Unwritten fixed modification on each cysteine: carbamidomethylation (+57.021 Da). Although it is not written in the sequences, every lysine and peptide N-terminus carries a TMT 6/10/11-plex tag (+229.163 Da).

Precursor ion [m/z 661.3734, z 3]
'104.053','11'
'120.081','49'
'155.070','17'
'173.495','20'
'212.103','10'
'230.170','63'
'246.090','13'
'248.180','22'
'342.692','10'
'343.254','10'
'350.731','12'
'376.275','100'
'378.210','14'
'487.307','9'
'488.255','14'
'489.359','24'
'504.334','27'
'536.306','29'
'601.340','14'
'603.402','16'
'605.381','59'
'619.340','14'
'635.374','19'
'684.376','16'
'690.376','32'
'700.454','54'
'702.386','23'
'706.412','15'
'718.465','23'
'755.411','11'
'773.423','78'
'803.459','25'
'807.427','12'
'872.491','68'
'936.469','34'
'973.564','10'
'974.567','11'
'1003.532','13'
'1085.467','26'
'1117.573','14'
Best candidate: EELTAVMNFLTQK
Certainty: confident
Backbone bonds with an ion: 11 of 12 | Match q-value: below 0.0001 | Stretches of unproven order: E1-E2
Peaks accounted for:
y1 376.28
b5 773.42
b6 872.49
tag ion 230.17
y3 605.38
y4-H2O 700.45
Imm-F 120.08
y2 504.33
b4 702.39
y4 718.47
b4-H2O 684.38
b2 488.26
b3 601.34
b8 1117.57
internal MN 246.09
b7 1003.53
y4-H2O++ 350.73
b5-H2O 755.41
Imm-M 104.05
y2-NH3 487.31

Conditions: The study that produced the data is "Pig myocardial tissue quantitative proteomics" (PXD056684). Sample origin: Sus scrofa domesticus. Sample conditions: strain: Large White; material: myocardial tissue. Enzyme: trypsin. Run on Orbitrap Fusion, fragmented with HCD.